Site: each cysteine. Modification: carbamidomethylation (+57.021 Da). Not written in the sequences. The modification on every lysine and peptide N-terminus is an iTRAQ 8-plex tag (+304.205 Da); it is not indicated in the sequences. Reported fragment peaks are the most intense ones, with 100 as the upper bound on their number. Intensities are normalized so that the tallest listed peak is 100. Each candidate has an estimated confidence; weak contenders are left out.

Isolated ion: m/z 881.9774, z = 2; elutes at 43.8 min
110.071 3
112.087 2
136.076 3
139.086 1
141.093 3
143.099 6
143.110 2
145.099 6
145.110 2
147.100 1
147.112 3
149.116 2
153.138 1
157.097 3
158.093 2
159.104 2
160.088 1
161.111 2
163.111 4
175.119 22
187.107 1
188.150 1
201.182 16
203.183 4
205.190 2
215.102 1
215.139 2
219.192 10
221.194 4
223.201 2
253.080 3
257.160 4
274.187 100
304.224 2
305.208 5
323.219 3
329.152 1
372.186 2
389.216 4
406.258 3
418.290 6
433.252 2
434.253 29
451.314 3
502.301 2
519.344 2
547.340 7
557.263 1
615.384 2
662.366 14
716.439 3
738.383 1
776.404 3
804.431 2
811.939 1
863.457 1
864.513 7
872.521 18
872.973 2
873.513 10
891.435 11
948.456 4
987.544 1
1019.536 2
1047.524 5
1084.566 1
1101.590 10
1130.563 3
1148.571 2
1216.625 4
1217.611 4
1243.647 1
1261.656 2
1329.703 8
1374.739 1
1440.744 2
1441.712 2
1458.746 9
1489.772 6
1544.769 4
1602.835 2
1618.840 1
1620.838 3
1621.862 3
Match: ELDNDGVTLIDVR
Conf.: 99%
Next best: -
Modifications: only the fixed ones; Chemical formula: C68[13C]7H127N20[15N]O27; Precursor mass error: -0.7 ppm; Share of listed intensity explained: 64%; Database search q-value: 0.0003; Source protein: Rhodanese-like domain-containing protein (C7M84_005256, A0A423TIB2); Neutral mass: 1761.940 Da; Order taken from the database: none
What each peak is: 274.187 (y2), 434.253 (b1), 175.119 (y1), 872.521 (y8), 662.366 (b3), 891.435 (b5), 1101.590 (y10), 1329.703 (y12), 547.340 (b2), 1489.772 (b11), 1047.524 (b7), 257.160 (y2-NH3), 389.216 (y3), 1216.625 (y11), 948.456 (b6), 157.097 (GV internal), 1130.563 (b8-H2O), 406.258 (a1), 776.404 (b4), 716.439 (y6), 872.973 (parent-H2O²⁺), 158.093 (y1-NH3), 519.344 (a2), 1019.536 (a7), 1148.571 (b8), 615.384 (y5), 1261.656 (b9), 215.139 (TL internal), 502.301 (y4), 112.087 (imm(R-NH3)), 372.186 (y3-NH3), 987.544 (y9), 187.107 (DV-CO internal), 1084.566 (y10-NH3), 1243.647 (b9-H2O), 215.102 (DV internal), 1374.739 (b10)

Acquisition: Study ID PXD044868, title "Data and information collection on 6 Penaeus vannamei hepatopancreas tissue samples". In terms of species, the sample is from Penaeus vannamei. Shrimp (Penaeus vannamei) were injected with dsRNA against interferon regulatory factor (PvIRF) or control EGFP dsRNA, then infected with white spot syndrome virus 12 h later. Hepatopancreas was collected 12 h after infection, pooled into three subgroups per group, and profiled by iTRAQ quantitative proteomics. Experimental condition: material: hepatopancreas; treatment: white spot syndrome virus infection; time: 12 h post infection. Peptides were produced with trypsin as the protease. MS used: Q Exactive HF.